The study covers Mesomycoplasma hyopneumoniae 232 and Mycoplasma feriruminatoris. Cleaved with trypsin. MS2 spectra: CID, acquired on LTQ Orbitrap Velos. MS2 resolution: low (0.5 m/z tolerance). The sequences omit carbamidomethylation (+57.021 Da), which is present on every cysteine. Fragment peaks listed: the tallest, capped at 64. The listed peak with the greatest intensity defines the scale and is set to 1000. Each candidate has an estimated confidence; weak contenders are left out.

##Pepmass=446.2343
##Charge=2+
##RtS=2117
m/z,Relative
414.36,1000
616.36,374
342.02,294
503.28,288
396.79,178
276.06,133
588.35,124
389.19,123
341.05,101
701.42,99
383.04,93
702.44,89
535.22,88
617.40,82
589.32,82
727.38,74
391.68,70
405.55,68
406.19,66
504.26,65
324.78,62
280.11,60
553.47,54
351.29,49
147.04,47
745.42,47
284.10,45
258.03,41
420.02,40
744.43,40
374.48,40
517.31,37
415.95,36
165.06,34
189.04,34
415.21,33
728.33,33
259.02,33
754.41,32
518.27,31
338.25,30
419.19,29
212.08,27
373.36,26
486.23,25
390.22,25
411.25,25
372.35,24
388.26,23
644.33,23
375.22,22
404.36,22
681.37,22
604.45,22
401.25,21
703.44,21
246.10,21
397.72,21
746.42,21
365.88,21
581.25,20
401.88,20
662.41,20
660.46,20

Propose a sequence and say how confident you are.
1. M(ox)QINLEK, probability 99%

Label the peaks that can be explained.
m/z 147.04: y1
m/z 276.06: b2 or y2
m/z 389.19: b3 or y3
m/z 503.28: y4
m/z 504.26: y4 isotope
m/z 588.35: a5
m/z 616.36: y5
m/z 617.40: y5 isotope
m/z 744.43: y6
m/z 745.42: b6
m/z 746.42: b6 isotope

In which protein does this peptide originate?
Adenine phosphoribosyltransferase (apt, Q601D6, Mesomycoplasma hyopneumoniae), residues 1 to 7.